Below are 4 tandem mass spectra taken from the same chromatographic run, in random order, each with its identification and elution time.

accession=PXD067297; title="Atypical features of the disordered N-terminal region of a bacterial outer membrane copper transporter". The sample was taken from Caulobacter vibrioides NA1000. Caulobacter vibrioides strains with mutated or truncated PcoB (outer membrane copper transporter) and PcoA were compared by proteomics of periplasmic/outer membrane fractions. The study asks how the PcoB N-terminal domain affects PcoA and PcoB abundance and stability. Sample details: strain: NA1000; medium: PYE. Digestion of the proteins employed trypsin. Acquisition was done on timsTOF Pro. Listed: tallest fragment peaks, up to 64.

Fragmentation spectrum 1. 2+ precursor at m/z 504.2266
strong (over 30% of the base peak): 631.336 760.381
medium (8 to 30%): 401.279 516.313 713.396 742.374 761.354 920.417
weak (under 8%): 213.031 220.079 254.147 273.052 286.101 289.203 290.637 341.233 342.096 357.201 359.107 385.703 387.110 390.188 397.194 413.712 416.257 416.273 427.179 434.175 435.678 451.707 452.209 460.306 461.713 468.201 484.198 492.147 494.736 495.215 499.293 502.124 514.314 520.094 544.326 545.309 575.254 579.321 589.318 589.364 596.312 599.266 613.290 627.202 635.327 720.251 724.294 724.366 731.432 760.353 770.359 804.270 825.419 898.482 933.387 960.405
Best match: SC[Carbamidomethyl]EDDLLR (high, 99%)
Assignments: 220.079 a2, 359.107 b3-18, 451.707 y7-18^2+, 452.209 y7-18^2+ M+1, 492.147 b4, 495.215 precursor-18^2+, 499.293 y4-17, 516.313 y4, 631.336 y5, 720.251 b6, 742.374 y6-18, 760.381 y6, 920.417 y7
RT: 22.8 min

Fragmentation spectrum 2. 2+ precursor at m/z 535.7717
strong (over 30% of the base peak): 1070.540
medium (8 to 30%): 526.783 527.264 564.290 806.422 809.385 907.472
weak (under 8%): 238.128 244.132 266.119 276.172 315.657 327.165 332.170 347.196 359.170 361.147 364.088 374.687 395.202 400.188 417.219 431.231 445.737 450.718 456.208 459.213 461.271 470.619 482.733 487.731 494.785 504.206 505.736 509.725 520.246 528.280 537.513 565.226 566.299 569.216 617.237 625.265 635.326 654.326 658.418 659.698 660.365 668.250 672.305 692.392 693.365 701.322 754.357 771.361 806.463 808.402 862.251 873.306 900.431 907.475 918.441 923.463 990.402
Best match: YTNKFQNR (high, 99%)
Assignments: 361.147 b3-18, 395.202 y6-17^2+, 400.188 y3-17, 417.219 y3, 527.264 precursor-17^2+, 564.290 y4, 654.326 b5, 692.392 y5, 806.422 y6, 907.475 y7, 1070.540 precursor
RT: 9.8 min

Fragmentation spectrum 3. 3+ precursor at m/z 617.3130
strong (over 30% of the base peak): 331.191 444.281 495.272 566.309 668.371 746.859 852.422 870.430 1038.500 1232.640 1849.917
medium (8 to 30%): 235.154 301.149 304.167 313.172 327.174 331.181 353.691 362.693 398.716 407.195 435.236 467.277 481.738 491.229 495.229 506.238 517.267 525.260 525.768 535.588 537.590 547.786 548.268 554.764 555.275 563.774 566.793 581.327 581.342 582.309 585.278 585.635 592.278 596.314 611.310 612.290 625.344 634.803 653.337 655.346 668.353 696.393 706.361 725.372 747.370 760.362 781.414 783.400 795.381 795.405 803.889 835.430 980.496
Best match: PLFHASAAGQSDSHLSPK (high, 99%)
Assignments: 301.149 int. ASAA, 327.174 b6^2+, 331.191 y3, 353.691 b7-18^2+, 362.693 b7^2+, 435.236 int. HLSP, 444.281 y4, 467.277 a4, 481.738 b10-18^2+, 491.229 y9-17^2+, 495.272 b4, 525.260 b11-18^2+, 554.764 y11-18^2+, 563.774 y11^2+, 566.309 b5, 581.342 y5, 611.310 precursor-18^3+, 625.344 a6, 653.337 b6, 668.371 y6, 706.361 b7-18, 746.859 y15^2+, 760.362 b15^2+, 783.400 y7, 795.381 b16-17^2+, 795.405 b8, 803.889 b16^2+, 852.422 b9, 870.430 y8, 980.496 b10, 1038.500 y10-17, 1849.917 precursor
RT: 20.7 min

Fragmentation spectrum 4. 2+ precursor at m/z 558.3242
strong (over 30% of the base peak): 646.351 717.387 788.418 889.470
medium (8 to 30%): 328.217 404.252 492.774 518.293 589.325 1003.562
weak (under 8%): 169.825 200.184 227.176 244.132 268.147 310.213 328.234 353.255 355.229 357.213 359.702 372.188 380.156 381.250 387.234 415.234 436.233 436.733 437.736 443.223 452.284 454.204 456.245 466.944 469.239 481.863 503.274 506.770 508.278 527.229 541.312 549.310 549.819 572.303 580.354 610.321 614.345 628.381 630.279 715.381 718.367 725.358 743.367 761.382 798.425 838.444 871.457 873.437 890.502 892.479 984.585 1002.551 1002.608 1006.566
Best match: ILTAAGANSGLK (high, 99%)
Assignments: 227.176 b2, 310.213 b3-18, 328.217 b3, 357.213 int. LTAA, 372.188 int. NSGL, 381.250 b4-18, 404.252 y4, 436.233 y10-18^2+, 436.733 y10-17^2+, 452.284 b5-18, 492.774 y11-18^2+, 518.293 y5, 549.310 precursor-18^2+, 549.819 precursor-17^2+, 572.303 y6-17, 580.354 b7-18, 589.325 y6, 646.351 y7, 717.387 y8, 788.418 y9, 838.444 b10-18, 871.457 y10-18, 889.470 y10, 1002.551 y11
RT: 22.4 min